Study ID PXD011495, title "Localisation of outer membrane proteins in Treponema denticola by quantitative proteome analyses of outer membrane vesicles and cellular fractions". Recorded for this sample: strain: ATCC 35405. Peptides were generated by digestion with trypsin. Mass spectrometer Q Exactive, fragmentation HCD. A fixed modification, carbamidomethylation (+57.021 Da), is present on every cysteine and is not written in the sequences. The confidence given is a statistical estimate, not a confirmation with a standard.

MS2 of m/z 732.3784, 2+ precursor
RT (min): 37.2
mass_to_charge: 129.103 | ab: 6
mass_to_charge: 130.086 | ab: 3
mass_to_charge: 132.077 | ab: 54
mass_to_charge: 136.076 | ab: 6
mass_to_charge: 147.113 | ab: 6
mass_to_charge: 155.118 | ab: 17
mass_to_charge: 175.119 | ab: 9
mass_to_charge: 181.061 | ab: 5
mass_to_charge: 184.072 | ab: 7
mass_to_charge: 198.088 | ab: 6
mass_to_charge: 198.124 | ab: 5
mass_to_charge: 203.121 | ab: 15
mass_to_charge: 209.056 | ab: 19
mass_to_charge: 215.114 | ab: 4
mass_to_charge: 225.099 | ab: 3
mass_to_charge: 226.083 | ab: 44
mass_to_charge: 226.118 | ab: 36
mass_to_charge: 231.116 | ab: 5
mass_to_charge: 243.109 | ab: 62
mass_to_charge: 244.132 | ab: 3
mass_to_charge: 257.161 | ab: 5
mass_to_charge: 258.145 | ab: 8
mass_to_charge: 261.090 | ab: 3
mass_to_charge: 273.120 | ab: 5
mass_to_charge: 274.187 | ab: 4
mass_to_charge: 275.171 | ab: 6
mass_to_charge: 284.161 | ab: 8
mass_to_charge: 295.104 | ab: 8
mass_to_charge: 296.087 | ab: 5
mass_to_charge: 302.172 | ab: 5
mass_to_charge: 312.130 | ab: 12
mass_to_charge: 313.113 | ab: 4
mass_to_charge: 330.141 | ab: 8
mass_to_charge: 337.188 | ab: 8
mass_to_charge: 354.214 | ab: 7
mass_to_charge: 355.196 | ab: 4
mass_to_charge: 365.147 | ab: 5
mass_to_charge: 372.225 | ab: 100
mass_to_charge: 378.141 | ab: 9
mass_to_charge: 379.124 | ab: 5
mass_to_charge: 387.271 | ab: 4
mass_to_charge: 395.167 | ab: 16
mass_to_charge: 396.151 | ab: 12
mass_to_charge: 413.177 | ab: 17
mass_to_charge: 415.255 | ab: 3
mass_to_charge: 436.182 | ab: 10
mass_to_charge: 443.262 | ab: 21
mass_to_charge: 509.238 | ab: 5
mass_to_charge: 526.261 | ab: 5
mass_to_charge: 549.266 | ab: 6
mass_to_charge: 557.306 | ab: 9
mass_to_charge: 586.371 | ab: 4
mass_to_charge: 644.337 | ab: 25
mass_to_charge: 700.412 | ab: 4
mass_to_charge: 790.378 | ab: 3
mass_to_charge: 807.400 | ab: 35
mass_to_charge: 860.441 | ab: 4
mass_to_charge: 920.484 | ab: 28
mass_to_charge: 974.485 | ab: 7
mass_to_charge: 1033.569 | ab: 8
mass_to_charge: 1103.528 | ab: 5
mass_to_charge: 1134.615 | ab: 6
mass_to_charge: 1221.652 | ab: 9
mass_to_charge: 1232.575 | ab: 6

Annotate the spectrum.
m/z 147.113: y1 +K
m/z 275.171: y2 +Q
m/z 372.225: y3 +P
m/z 443.262: y4 +A
m/z 557.306: y5 +N
m/z 644.337: y6 +S
m/z 807.400: y7 +Y
m/z 920.484: y8 +I
m/z 1033.569: y9 +I
m/z 1134.615: y10 +T
m/z 1221.652: y11 +S
m/z 243.109: b2 +NQ
m/z 330.141: b3 +S
m/z 129.103: y1-H2O
m/z 130.086: y1-NH3
m/z 257.161: y2-H2O
m/z 258.145: y2-NH3
m/z 354.214: y3-H2O
m/z 355.196: y3-NH3
m/z 790.378: y7-NH3
m/z 225.099: b2-H2O
m/z 226.083: b2-NH3
m/z 312.130: b3-H2O
m/z 313.113: b3-NH3
m/z 413.177: b4-H2O
m/z 526.261: b5-H2O
m/z 215.114: a2
m/z 198.124: internal-PQ-CO
m/z 226.118: internal-PQ
m/z 273.120: internal-SNA
m/z 284.161: internal-STI-H2O
m/z 302.172: internal-STI
m/z 365.147: internal-YSN
m/z 415.255: internal-STII
m/z 436.182: internal-YSNA
m/z 136.076: Imm-Y

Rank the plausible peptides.
NQSTIIYSNAPQK [0.99]
Likely interfering peptide: VMEENCNAQIVR [z=2] - y1 175.119, b2 231.116, y2 274.187, y3 387.271, y5 586.371, y6 700.412, y7 860.441, y8 974.485, y9 1103.528, y10 1232.575